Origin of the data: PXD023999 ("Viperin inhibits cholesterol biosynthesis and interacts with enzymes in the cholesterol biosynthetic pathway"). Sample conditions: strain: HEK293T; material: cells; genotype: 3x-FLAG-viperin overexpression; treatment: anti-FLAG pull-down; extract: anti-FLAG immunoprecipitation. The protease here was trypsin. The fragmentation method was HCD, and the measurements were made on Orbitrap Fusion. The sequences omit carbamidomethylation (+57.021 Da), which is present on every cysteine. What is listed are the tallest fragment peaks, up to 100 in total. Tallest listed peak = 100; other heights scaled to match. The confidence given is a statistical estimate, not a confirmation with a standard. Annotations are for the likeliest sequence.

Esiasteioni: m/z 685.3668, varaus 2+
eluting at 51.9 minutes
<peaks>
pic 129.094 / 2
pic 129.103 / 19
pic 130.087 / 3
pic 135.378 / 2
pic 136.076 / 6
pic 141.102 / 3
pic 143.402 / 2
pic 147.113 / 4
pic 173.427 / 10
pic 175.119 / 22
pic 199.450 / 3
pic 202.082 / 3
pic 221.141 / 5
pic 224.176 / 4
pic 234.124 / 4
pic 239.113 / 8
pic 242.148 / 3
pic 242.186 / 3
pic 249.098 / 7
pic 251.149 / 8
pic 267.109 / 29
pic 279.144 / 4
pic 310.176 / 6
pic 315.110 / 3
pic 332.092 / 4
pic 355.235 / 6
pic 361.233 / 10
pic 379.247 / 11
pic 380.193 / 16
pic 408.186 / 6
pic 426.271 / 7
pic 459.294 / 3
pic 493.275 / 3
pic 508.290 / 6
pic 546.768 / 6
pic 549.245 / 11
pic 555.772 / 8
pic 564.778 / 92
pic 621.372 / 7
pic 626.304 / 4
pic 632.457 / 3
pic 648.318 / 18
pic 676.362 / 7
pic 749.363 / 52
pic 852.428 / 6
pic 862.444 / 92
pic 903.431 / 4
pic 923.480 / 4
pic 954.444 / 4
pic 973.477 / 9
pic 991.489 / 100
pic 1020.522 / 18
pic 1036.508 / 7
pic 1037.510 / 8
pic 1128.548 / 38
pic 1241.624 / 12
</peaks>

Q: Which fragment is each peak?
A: {"175.12": "y1 +R", "549.25": "y4 +MQD", "648.32": "y5 +V", "749.36": "y6 +T", "862.44": "y7 +L", "991.49": "y8 +E", "1128.55": "y9 +H", "564.78": "y9^2+", "1241.62": "y10 +L", "242.19": "b2 +KL", "379.25": "b3 +H", "508.29": "b4 +E", "621.37": "b5 +L", "973.48": "y8-H2O", "555.77": "y9-H2O^2+", "224.18": "b2-H2O", "361.23": "b3-H2O", "676.36": "p-H2O^2+", "239.11": "int. HE-CO", "249.10": "int. HE-H2O", "251.15": "int. LH", "267.11": "int. HE", "380.19": "int. LHE", "493.28": "int. LHEL"}

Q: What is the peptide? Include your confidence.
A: KLHELTVMQDR
Probability correct: 99%
Lower-ranked matches: n/a

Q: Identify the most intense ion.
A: At m/z 991.489 the ion is y8, which denotes the last 8 residues (ELTVMQDR), charge 1+.

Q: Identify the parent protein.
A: Kinesin-1 heavy chain (KIF5B, P33176), residues 764 to 774.

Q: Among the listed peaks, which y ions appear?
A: y1, y4, y5, y6, y7, y8, y9 and y10.

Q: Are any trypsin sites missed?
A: 1, C-terminal to K1.